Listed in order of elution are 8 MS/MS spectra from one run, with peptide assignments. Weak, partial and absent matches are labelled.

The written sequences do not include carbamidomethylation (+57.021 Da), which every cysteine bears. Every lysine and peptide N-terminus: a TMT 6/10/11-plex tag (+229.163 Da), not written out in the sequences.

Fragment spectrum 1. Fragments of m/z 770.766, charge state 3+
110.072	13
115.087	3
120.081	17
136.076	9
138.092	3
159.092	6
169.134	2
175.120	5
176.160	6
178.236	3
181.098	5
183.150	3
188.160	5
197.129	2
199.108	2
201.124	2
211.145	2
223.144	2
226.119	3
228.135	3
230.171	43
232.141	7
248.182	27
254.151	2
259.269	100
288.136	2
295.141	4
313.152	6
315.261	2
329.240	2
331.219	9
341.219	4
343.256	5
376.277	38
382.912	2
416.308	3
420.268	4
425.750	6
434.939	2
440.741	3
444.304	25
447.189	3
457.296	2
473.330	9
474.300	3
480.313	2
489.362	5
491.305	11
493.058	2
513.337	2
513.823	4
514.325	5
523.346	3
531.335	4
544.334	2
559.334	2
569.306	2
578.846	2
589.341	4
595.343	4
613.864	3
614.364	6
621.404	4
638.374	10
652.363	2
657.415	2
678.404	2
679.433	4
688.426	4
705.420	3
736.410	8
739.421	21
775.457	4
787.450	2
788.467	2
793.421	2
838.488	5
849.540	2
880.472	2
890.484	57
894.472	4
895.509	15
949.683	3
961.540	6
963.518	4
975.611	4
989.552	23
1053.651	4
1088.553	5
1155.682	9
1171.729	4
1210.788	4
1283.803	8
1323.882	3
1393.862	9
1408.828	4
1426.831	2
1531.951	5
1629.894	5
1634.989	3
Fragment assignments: [(376.277, "y1 +K"), (491.305, "y2 +D"), (638.374, "y3 +F"), (739.421, "y4 +T"), (838.488, "y5 +V"), (895.509, "y6 +G"), (331.219, "b1 +T"), (444.304, "b2 +I"), (688.426, "b4 +PF"), (775.457, "b5 +S"), (890.484, "b6 +D"), (989.552, "b7 +V"), (652.363, "y10-NH3^2+"), (523.346, "b3-H2O"), (416.308, "a2"), (295.141, "int. PTN-H2O"), (313.152, "int. PTN"), (447.189, "int. PFSD"), (120.081, "immonium F"), (230.171, "cleaved tag")]
Shortlist:
* TIPFSDVPTNLGVTFDK via the M+1 peak | confident
Share of listed intensity explained: 41%
Organism: Bacillus subtilis
Neutral mass: 2309.276 Da (M+1 peak)

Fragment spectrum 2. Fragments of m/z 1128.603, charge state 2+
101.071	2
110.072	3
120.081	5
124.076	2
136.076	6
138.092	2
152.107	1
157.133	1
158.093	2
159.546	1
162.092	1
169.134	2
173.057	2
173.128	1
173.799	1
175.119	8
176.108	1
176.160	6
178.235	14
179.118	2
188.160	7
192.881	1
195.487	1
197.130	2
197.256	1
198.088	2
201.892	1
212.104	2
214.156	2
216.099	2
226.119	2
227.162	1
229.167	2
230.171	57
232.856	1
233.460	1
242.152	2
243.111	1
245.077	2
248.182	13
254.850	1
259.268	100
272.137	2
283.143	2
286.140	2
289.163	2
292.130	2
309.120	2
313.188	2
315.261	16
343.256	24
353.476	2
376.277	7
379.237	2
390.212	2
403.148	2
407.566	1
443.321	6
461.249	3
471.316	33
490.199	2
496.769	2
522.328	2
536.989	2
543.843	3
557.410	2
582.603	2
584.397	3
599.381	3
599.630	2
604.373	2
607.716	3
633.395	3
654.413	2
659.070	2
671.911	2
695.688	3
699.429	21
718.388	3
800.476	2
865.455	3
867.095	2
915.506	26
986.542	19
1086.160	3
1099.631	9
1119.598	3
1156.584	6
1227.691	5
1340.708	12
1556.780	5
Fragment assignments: [(175.119, "y1 +R"), (289.163, "y2 +N"), (390.212, "y3 +T"), (461.249, "y4 +A"), (718.388, "y7 +GSL"), (865.455, "y8 +F"), (1156.584, "y10 +QY"), (1340.708, "y12 +AI"), (1556.780, "y14 +TD"), (343.256, "b1 +L"), (471.316, "b2 +Q"), (584.397, "b3 +I"), (699.429, "b4 +D"), (800.476, "b5 +T"), (915.506, "b6 +D"), (986.542, "b7 +A"), (1099.631, "b8 +I"), (1227.691, "b9 +Q"), (158.093, "y1-NH3"), (272.137, "y2-NH3"), (315.261, "a1"), (443.321, "a2"), (1119.598, "precursor-NH3^2+"), (198.088, "int. TN-H2O"), (214.156, "int. QI-CO"), (216.099, "int. TN"), (242.152, "int. QI"), (292.130, "int. QY"), (313.188, "int. AIQ"), (403.148, "int. DTDA"), (101.071, "immonium Q"), (120.081, "immonium F"), (136.076, "immonium Y"), (230.171, "cleaved tag")]
Shortlist:
* LQIDTDAIQYFGSLATNR via the M+1 peak | confident
Share of listed intensity explained: 55%
Organism: Bacillus subtilis
Neutral mass: 2255.191 Da (M+1 peak)

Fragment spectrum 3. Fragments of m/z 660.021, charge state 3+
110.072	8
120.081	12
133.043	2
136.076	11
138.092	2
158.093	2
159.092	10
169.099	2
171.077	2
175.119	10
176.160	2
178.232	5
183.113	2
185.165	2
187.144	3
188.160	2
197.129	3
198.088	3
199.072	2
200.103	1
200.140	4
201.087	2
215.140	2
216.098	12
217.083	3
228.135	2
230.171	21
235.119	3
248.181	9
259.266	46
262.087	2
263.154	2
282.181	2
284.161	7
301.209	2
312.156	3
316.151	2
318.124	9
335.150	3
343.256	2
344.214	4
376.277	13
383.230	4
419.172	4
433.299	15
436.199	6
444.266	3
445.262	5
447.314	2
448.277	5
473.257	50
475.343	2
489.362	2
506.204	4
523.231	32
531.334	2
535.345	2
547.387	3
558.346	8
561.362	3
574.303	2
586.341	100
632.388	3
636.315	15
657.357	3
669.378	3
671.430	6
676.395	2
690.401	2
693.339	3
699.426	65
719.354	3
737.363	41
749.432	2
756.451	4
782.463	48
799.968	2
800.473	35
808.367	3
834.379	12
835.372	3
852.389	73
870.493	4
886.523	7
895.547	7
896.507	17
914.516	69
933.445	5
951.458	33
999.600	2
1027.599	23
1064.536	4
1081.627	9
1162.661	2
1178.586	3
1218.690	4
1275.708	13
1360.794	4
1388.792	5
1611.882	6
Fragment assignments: [(175.119, "y1 +R"), (335.150, "y2 +C"), (436.199, "y3 +T"), (523.231, "y4 +S"), (636.315, "y5 +L"), (737.363, "y6 +T"), (852.389, "y7 +N(deam)"), (951.458, "y8 +V"), (1064.536, "y9 +L"), (1178.586, "y10 +N"), (344.214, "b1 +N"), (473.257, "b2 +E"), (586.341, "b3 +L"), (699.426, "b4 +I"), (800.473, "b5 +T"), (914.516, "b6 +N"), (1027.599, "b7 +L"), (158.093, "y1-NH3"), (318.124, "y2-NH3"), (419.172, "y3-NH3"), (506.204, "y4-NH3"), (719.354, "y6-H2O"), (834.379, "y7-H2O"), (933.445, "y8-H2O"), (782.463, "b5-H2O"), (896.507, "b6-H2O"), (445.262, "a2"), (558.346, "a3"), (671.430, "a4"), (886.523, "a6"), (999.600, "a7"), (187.144, "int. IT-CO"), (197.129, "int. IT-H2O"), (198.088, "int. TN-H2O"), (199.072, "int. N(deam)T-H2O"), (200.140, "int. NL-CO"), (215.140, "int. IT"), (216.098, "int. TN"), (217.083, "int. N(deam)T"), (228.135, "int. NL"), (262.087, "int. TC"), (316.151, "int. VN(deam)T"), (133.043, "immonium C(cam)"), (230.171, "cleaved tag")]
Shortlist:
* NELITNLVN(deam)TLSTCR | confident
Share of listed intensity explained: 73%
Organism: Bacillus subtilis
Neutral mass: 1977.041 Da

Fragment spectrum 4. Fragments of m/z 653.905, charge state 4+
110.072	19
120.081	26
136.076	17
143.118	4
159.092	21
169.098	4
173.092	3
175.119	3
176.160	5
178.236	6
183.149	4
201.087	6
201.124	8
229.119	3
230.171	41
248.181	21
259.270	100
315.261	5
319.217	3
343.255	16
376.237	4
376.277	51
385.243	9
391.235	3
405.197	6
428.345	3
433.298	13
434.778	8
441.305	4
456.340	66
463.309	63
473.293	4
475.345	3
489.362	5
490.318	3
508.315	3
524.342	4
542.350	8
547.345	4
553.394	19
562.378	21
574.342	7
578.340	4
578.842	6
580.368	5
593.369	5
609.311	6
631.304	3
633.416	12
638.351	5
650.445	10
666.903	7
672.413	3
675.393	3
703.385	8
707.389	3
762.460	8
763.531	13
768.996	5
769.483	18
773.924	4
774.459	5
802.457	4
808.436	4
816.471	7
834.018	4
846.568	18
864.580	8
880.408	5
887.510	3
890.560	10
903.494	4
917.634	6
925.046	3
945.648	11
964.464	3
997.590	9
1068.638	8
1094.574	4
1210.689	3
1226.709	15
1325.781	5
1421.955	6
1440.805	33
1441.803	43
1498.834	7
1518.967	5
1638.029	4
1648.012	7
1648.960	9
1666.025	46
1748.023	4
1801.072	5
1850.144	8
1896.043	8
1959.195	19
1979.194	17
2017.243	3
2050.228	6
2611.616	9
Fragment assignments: [(376.277, "y1 +K"), (463.309, "y2 +S"), (562.378, "y3 +V"), (633.416, "y4 +A"), (762.460, "y5 +E"), (774.459, "y10^2+"), (1648.960, "y11 +T"), (1748.023, "y12 +V"), (925.046, "y13^2+ +T"), (343.255, "b1 +L"), (456.340, "b2 +L"), (553.394, "b3 +P"), (650.445, "b4 +P"), (763.531, "b5 +L"), (864.580, "b6 +T"), (1421.955, "b9 +VTK"), (768.996, "b10^2+ +D"), (1666.025, "b11 +E"), (1850.144, "b13 +IA"), (1979.194, "b14 +E"), (2050.228, "b15 +A"), (816.471, "y6-NH3"), (846.568, "b6-H2O"), (1518.967, "b10-H2O"), (1648.012, "b11-H2O"), (315.261, "a1"), (428.345, "a2"), (1638.029, "a11"), (173.092, "int. AE-CO"), (201.087, "int. AE"), (201.124, "int. TV"), (473.293, "int. KD"), (508.315, "int. PPLTV"), (574.342, "int. TKD"), (703.385, "int. TKDE"), (230.171, "cleaved tag")]
Shortlist:
* LLPPLTVTKDEIAEAVSK via the M+1 peak | confident
Share of listed intensity explained: 47%
Organism: Bacillus subtilis
Neutral mass: 2611.591 Da (M+1 peak)

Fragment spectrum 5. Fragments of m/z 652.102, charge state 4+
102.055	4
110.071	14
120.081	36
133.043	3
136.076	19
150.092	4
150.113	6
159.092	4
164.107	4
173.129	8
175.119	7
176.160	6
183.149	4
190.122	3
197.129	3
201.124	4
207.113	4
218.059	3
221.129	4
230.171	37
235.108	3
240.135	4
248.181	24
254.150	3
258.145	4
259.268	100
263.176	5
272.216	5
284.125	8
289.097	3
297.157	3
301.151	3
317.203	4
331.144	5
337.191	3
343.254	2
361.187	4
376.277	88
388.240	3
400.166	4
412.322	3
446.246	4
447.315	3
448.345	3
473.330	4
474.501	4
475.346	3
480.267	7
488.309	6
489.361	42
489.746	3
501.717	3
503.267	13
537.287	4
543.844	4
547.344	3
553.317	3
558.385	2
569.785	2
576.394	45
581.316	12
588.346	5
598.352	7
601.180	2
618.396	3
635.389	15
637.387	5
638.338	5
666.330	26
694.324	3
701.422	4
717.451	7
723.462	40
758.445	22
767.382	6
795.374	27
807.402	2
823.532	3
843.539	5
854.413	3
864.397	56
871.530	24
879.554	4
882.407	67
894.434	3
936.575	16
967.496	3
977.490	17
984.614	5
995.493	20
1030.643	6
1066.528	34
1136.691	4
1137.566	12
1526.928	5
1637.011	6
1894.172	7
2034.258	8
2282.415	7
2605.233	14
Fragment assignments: [(376.277, "y1 +K"), (489.361, "y2 +L"), (576.394, "y3 +S"), (723.462, "y4 +F"), (879.554, "y6 +GV"), (936.575, "y7 +G"), (1136.691, "y9 +SL"), (317.203, "b1 +S"), (446.246, "b2 +E"), (503.267, "b3 +G"), (666.330, "b4 +Y"), (795.374, "b5 +E"), (882.407, "b6 +S"), (995.493, "b7 +I"), (1066.528, "b8 +A"), (1137.566, "b9 +A"), (558.385, "y3-H2O"), (864.397, "b6-H2O"), (977.490, "b7-H2O"), (638.338, "a4"), (767.382, "a5"), (854.413, "a6"), (967.496, "a7"), (173.129, "int. SI-CO"), (201.124, "int. SI"), (207.113, "int. FS-CO"), (218.059, "int. CG"), (235.108, "int. FS"), (240.135, "int. GLS-H2O"), (258.145, "int. GLS"), (289.097, "int. ACG"), (331.144, "int. CGL"), (361.187, "int. GGVF"), (102.055, "immonium E"), (120.081, "immonium F"), (133.043, "immonium C(cam)"), (136.076, "immonium Y"), (230.171, "cleaved tag")]
Shortlist:
* SEGYESIAACGLSLGGVFSLK via the M+2 peak | confident
Share of listed intensity explained: 60%
Organism: Bacillus subtilis
Neutral mass: 2604.379 Da (M+2 peak)

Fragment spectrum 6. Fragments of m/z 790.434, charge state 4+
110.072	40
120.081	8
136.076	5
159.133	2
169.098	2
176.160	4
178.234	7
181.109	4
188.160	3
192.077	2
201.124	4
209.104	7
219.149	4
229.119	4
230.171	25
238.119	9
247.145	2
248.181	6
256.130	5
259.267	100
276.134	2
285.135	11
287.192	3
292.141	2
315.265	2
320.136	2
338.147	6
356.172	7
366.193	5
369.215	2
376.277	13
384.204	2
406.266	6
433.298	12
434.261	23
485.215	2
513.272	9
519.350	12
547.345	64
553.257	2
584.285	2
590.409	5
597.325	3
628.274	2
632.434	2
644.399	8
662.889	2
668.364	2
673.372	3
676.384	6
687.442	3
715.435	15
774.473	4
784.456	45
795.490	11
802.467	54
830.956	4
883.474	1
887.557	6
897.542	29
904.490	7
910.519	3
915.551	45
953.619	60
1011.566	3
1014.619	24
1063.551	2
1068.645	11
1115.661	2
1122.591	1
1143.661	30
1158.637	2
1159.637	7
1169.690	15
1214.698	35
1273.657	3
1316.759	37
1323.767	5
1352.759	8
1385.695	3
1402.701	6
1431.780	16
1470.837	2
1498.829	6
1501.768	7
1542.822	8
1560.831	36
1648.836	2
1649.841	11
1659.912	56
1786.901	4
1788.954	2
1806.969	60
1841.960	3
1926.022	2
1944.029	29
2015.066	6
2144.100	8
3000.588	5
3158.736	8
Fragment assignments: [(376.277, "y1 +K"), (433.298, "y2 +G"), (953.619, "y4 +YK"), (1068.645, "y5 +D"), (1169.690, "y6 +T"), (1316.759, "y7 +F"), (1431.780, "y8 +D"), (1560.831, "y9 +E"), (1659.912, "y10 +V"), (1806.969, "y11 +F"), (1944.029, "y12 +H"), (2015.066, "y13 +A"), (2144.100, "y14 +E"), (287.192, "b1 +G"), (434.261, "b2 +F"), (547.345, "b3 +I"), (644.399, "b4 +P"), (715.435, "b5 +A"), (802.467, "b6 +S"), (915.551, "b7 +L"), (1014.619, "b8 +V"), (1143.661, "b9 +E"), (1214.698, "b10 +A"), (676.384, "b11^2+ +H"), (1498.829, "b12 +F"), (1841.960, "b15 +VED"), (1542.822, "y9-H2O"), (1788.954, "y11-H2O"), (1926.022, "y12-H2O"), (1063.551, "y14-H2O^2+"), (784.456, "b6-H2O"), (897.542, "b7-H2O"), (406.266, "a2"), (519.350, "a3"), (687.442, "a5"), (774.473, "a6"), (887.557, "a7"), (1115.661, "a9"), (1470.837, "a12"), (169.098, "int. PA"), (181.109, "int. AH-CO"), (201.124, "int. SL"), (209.104, "int. AH"), (219.149, "int. FV-CO"), (229.119, "int. VE"), (238.119, "int. PAS-H2O"), (247.145, "int. FV"), (256.130, "int. PAS"), (285.135, "int. HF"), (320.136, "int. EAH-H2O"), (338.147, "int. EAH"), (356.172, "int. AHF"), (369.215, "int. IPAS"), (384.204, "int. HFV"), (485.215, "int. EAHF"), (597.325, "int. PASLVE"), (110.072, "immonium H"), (120.081, "immonium F"), (136.076, "immonium Y"), (230.171, "cleaved tag")]
Shortlist:
* GFIPASLVEAHFVEDFTDYKGK via the M+1 peak | confident
Share of listed intensity explained: 78%
Organism: Bacillus subtilis
Neutral mass: 3157.707 Da (M+1 peak)

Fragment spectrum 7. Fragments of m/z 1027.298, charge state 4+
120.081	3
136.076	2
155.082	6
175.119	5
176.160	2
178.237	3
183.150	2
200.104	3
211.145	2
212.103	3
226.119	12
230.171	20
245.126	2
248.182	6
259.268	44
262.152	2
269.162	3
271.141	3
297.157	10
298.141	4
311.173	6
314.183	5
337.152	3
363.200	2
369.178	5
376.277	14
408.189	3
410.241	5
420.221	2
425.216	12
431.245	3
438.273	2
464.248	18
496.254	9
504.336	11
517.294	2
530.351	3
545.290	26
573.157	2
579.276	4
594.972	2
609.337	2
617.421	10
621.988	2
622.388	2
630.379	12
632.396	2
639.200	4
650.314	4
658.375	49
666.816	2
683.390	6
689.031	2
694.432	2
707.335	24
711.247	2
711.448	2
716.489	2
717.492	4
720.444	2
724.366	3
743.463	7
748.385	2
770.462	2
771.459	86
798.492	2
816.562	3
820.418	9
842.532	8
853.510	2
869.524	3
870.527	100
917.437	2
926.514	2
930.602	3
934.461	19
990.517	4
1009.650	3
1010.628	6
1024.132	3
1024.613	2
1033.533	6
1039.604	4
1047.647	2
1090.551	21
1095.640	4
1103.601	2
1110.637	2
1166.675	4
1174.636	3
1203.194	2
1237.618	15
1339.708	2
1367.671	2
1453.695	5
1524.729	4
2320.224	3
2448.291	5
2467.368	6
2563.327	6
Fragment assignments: [(175.119, "y1 +R"), (262.152, "y2 +S"), (363.200, "y3 +T"), (464.248, "y4 +T"), (579.276, "y5 +D"), (650.314, "y6 +A"), (707.335, "y7 +G"), (820.418, "y8 +L"), (934.461, "y9 +N"), (1033.533, "y10 +V"), (1090.551, "y11 +G"), (1237.618, "y12 +F"), (1453.695, "y14 +SE"), (1524.729, "y15 +A"), (431.245, "b2 +SN"), (245.126, "y2-NH3"), (917.437, "y9-NH3"), (2448.291, "y21-CH4SO"), (2563.327, "y22-CH4SO"), (120.081, "immonium F"), (230.171, "cleaved tag")]
Shortlist:
* SNDLLVPGAAQAIDQM(ox)KLEIASEFGVNLGADTTSR | likely
* SNDLLVP(ox)GAAQAIDQMKLEIASEFGVNLGADTTSR | unlikely
Positional isomers that this scan does not fully resolve.
Organism: Bacillus subtilis
Neutral mass: 4105.163 Da

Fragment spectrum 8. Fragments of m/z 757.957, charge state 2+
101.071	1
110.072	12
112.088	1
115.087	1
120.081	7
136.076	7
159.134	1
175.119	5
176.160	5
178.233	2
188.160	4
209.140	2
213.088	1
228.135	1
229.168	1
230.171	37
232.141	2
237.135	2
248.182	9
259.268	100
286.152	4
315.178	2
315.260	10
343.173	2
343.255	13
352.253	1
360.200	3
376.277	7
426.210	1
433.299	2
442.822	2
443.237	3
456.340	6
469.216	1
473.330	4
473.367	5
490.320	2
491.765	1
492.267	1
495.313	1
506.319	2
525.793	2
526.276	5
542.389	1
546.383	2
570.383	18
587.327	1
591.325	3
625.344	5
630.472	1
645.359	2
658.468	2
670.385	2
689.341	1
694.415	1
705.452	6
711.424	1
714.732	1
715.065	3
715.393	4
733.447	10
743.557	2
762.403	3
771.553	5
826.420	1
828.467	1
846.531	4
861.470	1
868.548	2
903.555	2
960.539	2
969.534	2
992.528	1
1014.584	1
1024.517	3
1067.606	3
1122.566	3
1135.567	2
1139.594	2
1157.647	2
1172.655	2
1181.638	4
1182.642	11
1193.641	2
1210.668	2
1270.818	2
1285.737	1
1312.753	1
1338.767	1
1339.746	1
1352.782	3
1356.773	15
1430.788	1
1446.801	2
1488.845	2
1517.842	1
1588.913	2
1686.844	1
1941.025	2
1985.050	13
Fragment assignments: [(376.277, "y1 +K"), (433.299, "y2 +G"), (546.383, "y3 +L"), (343.255, "b1 +I"), (506.319, "b2 +Y"), (315.260, "a1"), (136.076, "immonium Y"), (230.171, "cleaved tag")]
Shortlist:
* IYYALDLGK via the M+1 peak | unlikely
Neutral mass: 1513.899 Da (M+1 peak)

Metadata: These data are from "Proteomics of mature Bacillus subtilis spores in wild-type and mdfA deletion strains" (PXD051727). The biological material was derived from Bacillus subtilis PY79. Recorded for this sample: strain: PY79; material: mature spores; extract: high pH reversed-phase peptide fraction; fraction: 6. The peptides come from proteins digested with trypsin. Analysis was carried out on Orbitrap Fusion.